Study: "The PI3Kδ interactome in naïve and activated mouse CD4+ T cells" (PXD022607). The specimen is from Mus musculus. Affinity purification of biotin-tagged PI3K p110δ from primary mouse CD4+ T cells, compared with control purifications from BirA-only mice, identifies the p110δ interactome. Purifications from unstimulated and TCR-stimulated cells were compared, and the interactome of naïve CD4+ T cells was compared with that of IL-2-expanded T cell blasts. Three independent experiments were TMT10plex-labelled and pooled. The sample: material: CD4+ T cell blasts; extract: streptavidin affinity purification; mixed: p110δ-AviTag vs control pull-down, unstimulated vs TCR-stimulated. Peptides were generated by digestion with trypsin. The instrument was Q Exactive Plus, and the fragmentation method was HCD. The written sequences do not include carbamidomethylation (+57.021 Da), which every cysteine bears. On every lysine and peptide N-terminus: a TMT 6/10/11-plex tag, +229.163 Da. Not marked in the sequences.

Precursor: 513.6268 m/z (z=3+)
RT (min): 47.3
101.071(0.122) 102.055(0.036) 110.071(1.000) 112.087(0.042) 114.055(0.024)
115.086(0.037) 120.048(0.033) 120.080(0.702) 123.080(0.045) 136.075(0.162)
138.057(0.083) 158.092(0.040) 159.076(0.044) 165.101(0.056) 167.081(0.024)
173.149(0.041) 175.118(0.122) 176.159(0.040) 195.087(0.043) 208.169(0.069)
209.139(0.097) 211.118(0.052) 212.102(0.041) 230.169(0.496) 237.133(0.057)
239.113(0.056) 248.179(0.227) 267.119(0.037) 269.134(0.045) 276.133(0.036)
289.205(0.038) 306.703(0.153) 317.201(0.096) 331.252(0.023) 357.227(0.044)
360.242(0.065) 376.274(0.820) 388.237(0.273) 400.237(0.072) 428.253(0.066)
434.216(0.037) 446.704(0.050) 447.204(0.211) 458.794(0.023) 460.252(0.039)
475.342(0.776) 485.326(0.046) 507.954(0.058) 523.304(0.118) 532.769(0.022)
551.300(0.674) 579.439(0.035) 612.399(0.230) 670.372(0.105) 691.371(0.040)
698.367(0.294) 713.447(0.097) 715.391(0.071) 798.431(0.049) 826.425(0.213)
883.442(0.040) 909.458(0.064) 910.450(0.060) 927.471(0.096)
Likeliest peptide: SAYFQTHVK (confidence 0.99)
Precursor mass error: -4.7 ppm
Matched intensity: 79%
Bond coverage: 8 of 8
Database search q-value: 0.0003
Fragment matches: imm(Q) 101.071 | imm(H) 110.071 | imm(F) 120.080 | imm(Y) 136.075 | HV-CO internal 209.139 | TH-CO internal 211.118 | cleaved tag 230.169 | HV internal 237.133 | TH internal 239.113 | FQ internal 276.133 | a1 289.205 | y3^2+ 306.703 | b1 317.201 | y4^2+ 357.227 | a2 360.242 | y1 376.274 | b2 388.237 | y2 475.342 | parent-NH3^3+ 507.954 | a3 523.304 | b7^2+ 532.769 | b3 551.300 | y3 612.399 | a4 670.372 | b4 698.367 | y4 713.447 | a5 798.431 | b5 826.425 | b6-H2O 909.458 | b6-NH3 910.450 | b6 927.471